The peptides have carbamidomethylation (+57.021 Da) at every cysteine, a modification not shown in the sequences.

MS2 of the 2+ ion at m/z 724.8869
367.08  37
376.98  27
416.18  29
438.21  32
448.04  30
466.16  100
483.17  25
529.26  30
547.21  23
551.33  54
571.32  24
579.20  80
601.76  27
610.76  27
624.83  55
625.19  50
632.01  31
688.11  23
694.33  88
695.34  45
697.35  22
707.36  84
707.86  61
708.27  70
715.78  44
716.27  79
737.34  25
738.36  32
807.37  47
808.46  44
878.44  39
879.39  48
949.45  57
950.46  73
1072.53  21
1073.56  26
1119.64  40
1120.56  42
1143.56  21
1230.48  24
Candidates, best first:
- NNTGLAAIFVAAMR | 0.99
PTMs: none; Formula: C63H105N19O18S; Theoretical neutral mass: 1447.7606 Da; Explained intensity: 37%; Backbone bonds with an ion: 10 of 13; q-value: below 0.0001; Residues whose order the peaks leave open: G4-L5, M13-R14
Fragment assignments: 694.33 (y6); 949.45 (y9); 807.37 (y7); 695.34 (y6 13C); 715.78 (prec-H2O++); 1119.64 (y11); 878.44 (y8); 529.26 (y5-H2O); 448.04 (y4); 601.76 (y12-H2O++); 376.98 (y3); 610.76 (y12++); 737.34 (b8-H2O); 483.17 (b5-NH3); 571.32 (b6); 547.21 (y5); 1072.53 (b11); 1143.56 (b12)

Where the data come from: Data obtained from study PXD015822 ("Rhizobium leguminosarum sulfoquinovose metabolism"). This sample is of Rhizobium cf. leguminosarum origin. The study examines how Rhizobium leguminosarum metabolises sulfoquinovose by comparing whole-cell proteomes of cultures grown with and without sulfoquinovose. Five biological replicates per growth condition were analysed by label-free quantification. Sample details: material: whole cell lysate; treatment: sulfoquinovose. The proteins underwent trypsin digestion. Setup: LTQ Orbitrap Elite, CID. Fragment masses are of low resolution, good to about 0.5 m/z.